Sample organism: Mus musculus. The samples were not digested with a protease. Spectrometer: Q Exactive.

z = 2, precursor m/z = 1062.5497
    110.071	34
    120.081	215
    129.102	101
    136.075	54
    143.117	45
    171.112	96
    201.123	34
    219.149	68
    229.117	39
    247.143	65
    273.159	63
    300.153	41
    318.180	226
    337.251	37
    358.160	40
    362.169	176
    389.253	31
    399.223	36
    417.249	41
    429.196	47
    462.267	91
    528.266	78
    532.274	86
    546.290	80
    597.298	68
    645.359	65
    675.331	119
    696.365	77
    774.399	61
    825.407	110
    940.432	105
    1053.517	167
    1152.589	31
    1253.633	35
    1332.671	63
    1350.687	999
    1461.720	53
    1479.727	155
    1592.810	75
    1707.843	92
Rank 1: AVFVDLEPTVIDEVRTGTY (confidence 0.99)
PTMs: none
Matched intensity: 82%
Cleavages seen: 13 of 18
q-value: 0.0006
Order not fixed by the main ion series: A1-V2, R15-Y19
Peaks accounted for: {"imm(F)": 120.081, "imm(Y)": 136.075, "a2": 143.117, "b2": 171.112, "TV internal": 201.123, "VF-CO internal": 219.149, "DL internal": 229.117, "VF internal": 247.143, "b3": 318.180, "DLE internal": 358.160, "FVD internal": 362.169, "a4": 389.253, "b4": 417.249, "b5": 532.274, "y5": 597.298, "b6": 645.359, "y6": 696.365, "b7": 774.399, "y7": 825.407, "y8": 940.432, "y9": 1053.517, "y10": 1152.589, "y11": 1253.633, "y12-H2O": 1332.671, "y12": 1350.687, "y13-H2O": 1461.720, "y13": 1479.727, "y14": 1592.810, "y15": 1707.843}